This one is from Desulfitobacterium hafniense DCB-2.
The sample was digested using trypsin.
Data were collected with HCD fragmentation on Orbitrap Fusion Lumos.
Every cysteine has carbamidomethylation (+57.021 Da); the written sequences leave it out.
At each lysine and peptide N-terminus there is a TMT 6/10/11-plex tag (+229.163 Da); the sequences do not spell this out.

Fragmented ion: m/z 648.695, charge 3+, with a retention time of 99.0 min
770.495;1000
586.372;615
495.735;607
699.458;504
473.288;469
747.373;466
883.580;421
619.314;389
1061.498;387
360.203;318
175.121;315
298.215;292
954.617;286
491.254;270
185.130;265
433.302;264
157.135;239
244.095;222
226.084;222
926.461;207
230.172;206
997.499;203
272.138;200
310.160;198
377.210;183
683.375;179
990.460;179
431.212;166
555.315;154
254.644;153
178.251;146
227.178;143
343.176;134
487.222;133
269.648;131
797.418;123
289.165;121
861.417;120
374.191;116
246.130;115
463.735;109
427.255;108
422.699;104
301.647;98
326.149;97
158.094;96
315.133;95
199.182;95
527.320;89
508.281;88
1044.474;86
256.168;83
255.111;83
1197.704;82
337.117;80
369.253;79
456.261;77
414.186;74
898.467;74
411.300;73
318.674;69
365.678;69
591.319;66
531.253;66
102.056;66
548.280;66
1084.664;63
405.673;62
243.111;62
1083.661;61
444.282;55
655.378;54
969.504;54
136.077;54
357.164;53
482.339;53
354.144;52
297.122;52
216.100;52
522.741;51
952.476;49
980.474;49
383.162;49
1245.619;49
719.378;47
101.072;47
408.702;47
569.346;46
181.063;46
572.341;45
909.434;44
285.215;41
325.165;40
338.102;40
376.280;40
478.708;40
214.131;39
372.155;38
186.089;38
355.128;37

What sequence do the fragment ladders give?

Converting the precursor at m/z 648.695 (3+) to neutral mass gives 1943.063 Da.

Series: y; read from: C-terminus; start: water plus a proton (19.018):
y1 175.121: +156.103 = R
y2 289.165: +114.044 = N
y3 360.203: +71.038 = A
y4 473.288: +113.085 = L/I
y5 586.372: +113.084 = L/I
y6 699.458: +113.086 = L/I
y7 770.495: +71.037 = A
y8 883.580: +113.085 = L/I
y9 954.617: +71.037 = A
y10 1083.661: +129.044 = E
y11 1197.704: +114.043 = N
What is left from the last y ion to MH+: 746.37 = an unassigned stretch

b ions read from the N-terminal end; the starting point is a proton (1.007):
b1 377.210: +376.203 = M(+15.99) with the terminal +229.16
b2 491.254: +114.044 = N
b3 619.314: +128.060 = Q
b4 747.373: +128.059 = Q
b5 861.417: +114.044 = N
b6 990.460: +129.043 = E
b7 1061.498: +71.038 = A
b9 1245.619: +184.121 = possibly A + L/I (order not shown)

Spectrum assigned to M[Oxidation]NQQNEAIAILLANR (calc. 1943.046 Da). The ladders do not distinguish L from I.

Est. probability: 99%
Annotated peaks:
101.072,imm Q
102.056,imm E
157.135,internal AI-CO
158.094,y1-NH3
175.121,y1
185.130,internal AI
186.089,internal AN
199.182,internal IL-CO
216.100,internal NE-CO
226.084,internal NE-H2O
227.178,internal IL
230.172,tag ion
243.111,internal NQ
244.095,internal NE
256.168,internal AIA
272.138,y2-NH3
289.165,y2
297.122,internal NEA-H2O
298.215,internal IAI
315.133,internal NEA
343.176,y3-NH3
354.144,internal QNE-H2O
360.203,y3
369.253,internal AIAI
372.155,internal QNE
377.210,b1
411.300,internal IAIL
427.255,b2-CH4SO
456.261,y4-NH3
473.288,y4
491.254,b2
555.315,b3-CH4SO
569.346,y5-NH3
586.372,y5
591.319,a3
619.314,b3
683.375,b4-CH4SO
699.458,y6
719.378,a4
747.373,b4
770.495,y7
797.418,b5-CH4SO
861.417,b5
883.580,y8
926.461,b6-CH4SO
954.617,y9
990.460,b6
997.499,b7-CH4SO
1044.474,b7-NH3
1061.498,b7
1083.661,y10
1084.664,y10 13C
1197.704,y11
1245.619,b9